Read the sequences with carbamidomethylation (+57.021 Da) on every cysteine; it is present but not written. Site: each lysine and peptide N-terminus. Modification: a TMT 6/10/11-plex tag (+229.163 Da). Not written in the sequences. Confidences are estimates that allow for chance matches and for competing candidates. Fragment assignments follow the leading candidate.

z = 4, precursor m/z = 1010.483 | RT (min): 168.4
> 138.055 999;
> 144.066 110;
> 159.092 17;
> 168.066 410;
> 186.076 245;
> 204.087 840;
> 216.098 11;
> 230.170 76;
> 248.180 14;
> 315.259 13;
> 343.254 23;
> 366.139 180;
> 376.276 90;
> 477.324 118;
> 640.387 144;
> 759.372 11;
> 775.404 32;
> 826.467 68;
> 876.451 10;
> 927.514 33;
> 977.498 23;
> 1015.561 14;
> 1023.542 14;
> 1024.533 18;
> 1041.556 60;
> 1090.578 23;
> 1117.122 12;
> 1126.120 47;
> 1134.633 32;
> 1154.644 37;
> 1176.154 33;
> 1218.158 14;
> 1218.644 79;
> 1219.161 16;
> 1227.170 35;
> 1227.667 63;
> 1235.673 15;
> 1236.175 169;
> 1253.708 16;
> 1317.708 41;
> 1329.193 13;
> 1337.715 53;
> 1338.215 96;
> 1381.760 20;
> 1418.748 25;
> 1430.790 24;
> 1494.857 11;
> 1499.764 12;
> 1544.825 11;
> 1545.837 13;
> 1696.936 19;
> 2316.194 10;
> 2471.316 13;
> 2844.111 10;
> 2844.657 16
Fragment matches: 138.055: oxonium HexNAc fragment, 204.087: oxonium HexNAc, 168.066: oxonium HexNAc-2H2O, 186.076: oxonium HexNAc-H2O, 366.139: oxonium HexHexNAc, 1236.175: Y1^2+, 640.387: y3, 477.324: y2, 144.066: oxonium HexNAc fragment, 1338.215: Y2^2+ iso1, 376.276: y1, 230.170: cleaved tag, 826.467: y4, 1041.556: y6, 1337.715: Y2^2+, 1154.644: y7, 927.514: y5, 1134.633: Y0^2+, 1418.748: Y3^2+, 343.254: b1, 1381.760: y9, 1696.936: y12, 1024.533: y6-17, 159.092: immonium W, 1253.708: y8, 1015.561: b7, 1023.542: y6-18, 315.259: a1, 1499.764: Y4^2+, 1494.857: y10, 216.098: int NT
Best candidate: LNDTTLQVLNTWYTK carrying about 1769 Da of N-glycan of unsettled composition, taking the precursor as the M+2 isotope peak [90%]
Precursor neutral mass: 4037.903 Da

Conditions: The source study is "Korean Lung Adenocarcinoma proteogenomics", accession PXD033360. The sample material stems from Homo sapiens. Recorded for this sample: material: lung tissue; clinical group: never-smoker lung adenocarcinoma without EGFR or ALK alteration; extract: tryptic peptides, high-pH reversed-phase fraction, global proteome; fraction: 14. The protein sample was treated with trypsin for digestion. The spectra come from Q Exactive, and fragmentation was by HCD.